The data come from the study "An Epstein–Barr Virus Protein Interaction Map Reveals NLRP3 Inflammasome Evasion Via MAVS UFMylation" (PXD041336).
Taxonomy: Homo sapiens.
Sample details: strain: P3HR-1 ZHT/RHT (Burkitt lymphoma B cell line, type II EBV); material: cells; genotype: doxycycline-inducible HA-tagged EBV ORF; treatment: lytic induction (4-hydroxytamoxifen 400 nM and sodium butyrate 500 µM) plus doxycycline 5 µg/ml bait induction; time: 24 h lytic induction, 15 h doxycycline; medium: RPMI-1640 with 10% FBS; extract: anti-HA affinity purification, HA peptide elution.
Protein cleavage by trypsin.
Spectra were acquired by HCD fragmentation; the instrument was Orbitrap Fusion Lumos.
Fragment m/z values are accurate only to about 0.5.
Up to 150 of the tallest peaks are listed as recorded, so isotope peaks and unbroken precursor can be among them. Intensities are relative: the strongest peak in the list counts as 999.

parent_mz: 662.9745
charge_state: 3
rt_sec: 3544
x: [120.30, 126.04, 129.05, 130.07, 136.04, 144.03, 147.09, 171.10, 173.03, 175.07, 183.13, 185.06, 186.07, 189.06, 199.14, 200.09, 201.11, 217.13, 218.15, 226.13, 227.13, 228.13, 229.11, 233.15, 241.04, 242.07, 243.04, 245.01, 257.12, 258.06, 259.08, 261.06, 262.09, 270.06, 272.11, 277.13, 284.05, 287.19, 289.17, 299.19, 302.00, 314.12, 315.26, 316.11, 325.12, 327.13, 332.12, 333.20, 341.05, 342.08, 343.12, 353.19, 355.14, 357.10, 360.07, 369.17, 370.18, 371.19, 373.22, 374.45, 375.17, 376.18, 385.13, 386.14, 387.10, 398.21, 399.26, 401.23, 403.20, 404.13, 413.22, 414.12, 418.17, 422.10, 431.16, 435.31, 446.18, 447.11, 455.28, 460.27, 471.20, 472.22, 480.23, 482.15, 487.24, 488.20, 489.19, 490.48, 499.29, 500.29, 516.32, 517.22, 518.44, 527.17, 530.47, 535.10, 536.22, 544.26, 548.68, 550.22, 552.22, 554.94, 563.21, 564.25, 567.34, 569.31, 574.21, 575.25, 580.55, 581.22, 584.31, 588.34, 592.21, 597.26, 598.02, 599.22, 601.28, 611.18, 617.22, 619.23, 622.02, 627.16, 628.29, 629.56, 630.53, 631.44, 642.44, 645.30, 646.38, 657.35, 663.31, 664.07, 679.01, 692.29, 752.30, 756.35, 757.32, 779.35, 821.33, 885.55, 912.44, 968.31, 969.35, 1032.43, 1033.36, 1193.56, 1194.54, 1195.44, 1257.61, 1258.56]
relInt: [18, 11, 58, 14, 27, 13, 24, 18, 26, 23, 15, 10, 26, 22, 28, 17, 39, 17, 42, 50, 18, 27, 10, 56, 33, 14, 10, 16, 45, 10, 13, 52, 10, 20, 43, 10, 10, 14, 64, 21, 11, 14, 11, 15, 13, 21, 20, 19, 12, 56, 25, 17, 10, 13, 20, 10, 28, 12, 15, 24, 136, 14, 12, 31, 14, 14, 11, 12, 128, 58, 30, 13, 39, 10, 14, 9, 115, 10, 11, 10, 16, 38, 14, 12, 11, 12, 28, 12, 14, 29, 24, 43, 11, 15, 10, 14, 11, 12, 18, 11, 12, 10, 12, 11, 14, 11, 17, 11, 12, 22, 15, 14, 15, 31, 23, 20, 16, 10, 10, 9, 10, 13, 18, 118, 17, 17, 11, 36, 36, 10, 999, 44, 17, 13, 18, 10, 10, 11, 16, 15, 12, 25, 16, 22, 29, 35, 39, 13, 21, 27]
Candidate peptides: {"(ac)-TDTAEAVPKFEEM(ox)FASR": "99%"}
Modified residues: acetylation on the N-terminus and oxidation on M13
Elemental formula: C86H131N21O31S
Calculated monoisotopic mass: 1985.9041 Da
Matched intensity: 10%
Bond coverage: 12 of 16
Neutral mass: 1985.902 Da
Residues whose order the peaks leave open: E5-A6, P8-K9, F14-S16
Peak identities: 175.07: y1 +R, 480.23: y4 +FAS, 627.16: y5 +M(ox), 756.35: y6 +E, 885.55: y7 +E, 1032.43: y8 +F, 517.22: y8++, 1257.61: y10 +PK, 629.56: y10++, 679.01: y11++ +V, 144.03: b1 +(ac)-T, 259.08: b2 +D, 360.07: b3 +T, 431.16: b4 +A, 342.08: b3-H2O, 332.12: a3